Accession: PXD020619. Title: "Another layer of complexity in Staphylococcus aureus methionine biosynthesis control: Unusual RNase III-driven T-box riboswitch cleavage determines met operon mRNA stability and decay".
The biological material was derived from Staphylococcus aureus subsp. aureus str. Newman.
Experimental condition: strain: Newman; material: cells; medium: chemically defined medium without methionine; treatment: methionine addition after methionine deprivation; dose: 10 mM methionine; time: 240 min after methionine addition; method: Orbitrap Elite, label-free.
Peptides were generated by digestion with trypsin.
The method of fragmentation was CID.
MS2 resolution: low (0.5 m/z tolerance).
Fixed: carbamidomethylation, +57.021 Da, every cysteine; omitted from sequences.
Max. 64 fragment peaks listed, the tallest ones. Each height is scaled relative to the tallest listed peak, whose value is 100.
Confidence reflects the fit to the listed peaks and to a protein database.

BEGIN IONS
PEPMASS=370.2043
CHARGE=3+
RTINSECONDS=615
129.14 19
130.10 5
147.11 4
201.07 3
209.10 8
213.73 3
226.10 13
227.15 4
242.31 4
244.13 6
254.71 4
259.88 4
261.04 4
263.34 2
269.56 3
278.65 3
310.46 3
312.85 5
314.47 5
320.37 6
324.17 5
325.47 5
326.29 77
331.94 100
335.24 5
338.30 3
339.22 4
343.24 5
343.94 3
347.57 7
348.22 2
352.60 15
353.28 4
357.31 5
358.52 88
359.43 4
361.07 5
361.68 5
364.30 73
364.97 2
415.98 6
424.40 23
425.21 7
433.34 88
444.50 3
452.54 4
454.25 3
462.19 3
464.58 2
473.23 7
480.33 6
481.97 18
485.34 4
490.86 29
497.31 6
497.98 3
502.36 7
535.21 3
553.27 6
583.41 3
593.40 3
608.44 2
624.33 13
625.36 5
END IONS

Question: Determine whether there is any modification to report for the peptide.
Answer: The answer is no.

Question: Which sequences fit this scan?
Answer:
- DKLKAEYNK (confident, 99%)

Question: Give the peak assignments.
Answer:
y1-H2O: 129.14
y1: 147.11
b2-H2O: 226.10
y8³⁺: 331.94
b3: 357.31
p-H2O³⁺: 364.30
y7-H2O²⁺ or y3: 424.40
y7²⁺: 433.34
b8²⁺: 481.97
b4: 485.34
y4: 553.27
y5: 624.33
y5 M+1: 625.36

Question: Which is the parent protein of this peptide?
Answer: Uncharacterized protein (NWMN_1645, A0A0H3K8U0), residues 29 to 37.

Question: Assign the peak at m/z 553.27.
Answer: Identity of m/z 553.27: y4 - the last 4 residues (EYNK), charge 1+.